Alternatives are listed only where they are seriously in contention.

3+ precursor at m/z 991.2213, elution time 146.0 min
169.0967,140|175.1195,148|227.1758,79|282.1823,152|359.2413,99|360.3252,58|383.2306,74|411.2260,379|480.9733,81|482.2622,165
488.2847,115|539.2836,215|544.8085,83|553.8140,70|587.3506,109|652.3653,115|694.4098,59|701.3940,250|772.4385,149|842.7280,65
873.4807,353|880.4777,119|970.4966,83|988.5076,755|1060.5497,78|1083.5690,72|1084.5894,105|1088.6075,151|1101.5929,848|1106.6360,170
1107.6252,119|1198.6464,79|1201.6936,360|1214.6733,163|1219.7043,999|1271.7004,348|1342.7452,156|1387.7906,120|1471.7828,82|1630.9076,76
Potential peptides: {"LLLLDLSHNSIPALEAGILDTANVEALR": "almost certain, 99%"}
Calculated monoisotopic mass: 2970.6390 Da | Precursor error: +1.0 ppm | Intensity explained: 89% | Protein: Vasorin (Vasn, Q9CZT5) | Position in protein: 172-199 | Observed mass: 2970.642 Da | Residues the ladder does not order: L3-S10, P12-A13, A26-L27
Ions assigned:
ion	m/z
internal-PA	169.0967
y1	175.1195
b2	227.1758
internal-IPA	282.1823
y3	359.2413
internal-PALE	411.2260
internal-PALEA	482.2622
y4	488.2847
internal-PALEAG	539.2836
b10-H2O^2	544.8085
b10^2	553.8140
y5	587.3506
b13^2	694.4098
y6	701.3940
y7	772.4385
y8	873.4807
y9-H2O	970.4966
y9	988.5076
y10-H2O	1083.5690
b10-H2O	1088.6075
y10	1101.5929
b10	1106.6360
b10 M+1	1107.6252
b11-H2O	1201.6936
y11	1214.6733
b11	1219.7043
y12	1271.7004
y13	1342.7452
b13	1387.7906
y14	1471.7828

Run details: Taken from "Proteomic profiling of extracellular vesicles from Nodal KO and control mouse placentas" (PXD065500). Source species: Mus musculus. Conditions of this sample: material: placental extracellular vesicles; time: embryonic day 10.5; extract: size exclusion chromatography EVs, gel band. Enzyme used for proteolysis: trypsin. Instrument: Orbitrap Fusion.